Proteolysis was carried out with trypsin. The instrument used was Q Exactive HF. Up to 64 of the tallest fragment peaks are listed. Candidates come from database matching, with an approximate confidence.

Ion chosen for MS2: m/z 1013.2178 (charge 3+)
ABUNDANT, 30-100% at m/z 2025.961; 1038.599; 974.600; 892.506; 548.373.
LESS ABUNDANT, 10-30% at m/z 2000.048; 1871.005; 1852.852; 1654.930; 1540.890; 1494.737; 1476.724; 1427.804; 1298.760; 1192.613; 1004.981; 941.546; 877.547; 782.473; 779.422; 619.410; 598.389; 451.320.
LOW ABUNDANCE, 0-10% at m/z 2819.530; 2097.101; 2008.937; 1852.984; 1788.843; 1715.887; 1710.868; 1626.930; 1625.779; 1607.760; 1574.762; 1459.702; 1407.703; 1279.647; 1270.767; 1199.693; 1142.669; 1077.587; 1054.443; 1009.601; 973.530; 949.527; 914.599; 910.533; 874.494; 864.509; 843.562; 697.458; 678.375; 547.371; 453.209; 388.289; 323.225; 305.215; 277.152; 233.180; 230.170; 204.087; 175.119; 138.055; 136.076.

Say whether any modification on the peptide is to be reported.
The answer is yes: a TMTpro tag on the N-terminus, a TMTpro tag on K2, oxidation on M15 and a TMTpro tag on K18.

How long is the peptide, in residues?
Peptide length = 18 residues.

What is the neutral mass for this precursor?
Applying (m/z − 1.00728) × 3 yields 3036.632 Da.

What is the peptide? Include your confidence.
  [+304.2071]-EK[+304.2071]FEGVELNTDEPPM[+15.9949]VFK[+304.2071] (0.99)

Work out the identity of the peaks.
intact tag at 305.215 | y1 at 451.320 | y2 at 598.389 | y3 at 697.458 | y5-CH4SO at 877.547 | y5 at 941.546 | y6-CH4SO at 974.600 | y6 at 1038.599 | b4 at 1142.669 | b5 at 1199.693 | a6 at 1270.767 | b6 at 1298.760 | b7 at 1427.804 | b8 at 1540.890 | a9 at 1626.930 | b9 at 1654.930 | b11-H2O at 1852.984 | b11 at 1871.005 | b12 at 2000.048 | b13 at 2097.101

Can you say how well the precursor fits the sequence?
The m/z should be 1013.2173 in theory, so the error is +0.5 ppm.

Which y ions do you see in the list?
y1, y2, y3, y5 and y6.

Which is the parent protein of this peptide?
Ubiquitin carboxyl-terminal hydrolase (Usp14, Q5U2N2), residues 13 to 30.

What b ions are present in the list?
b4, b5, b6, b7, b8, b9, b11, b12 and b13.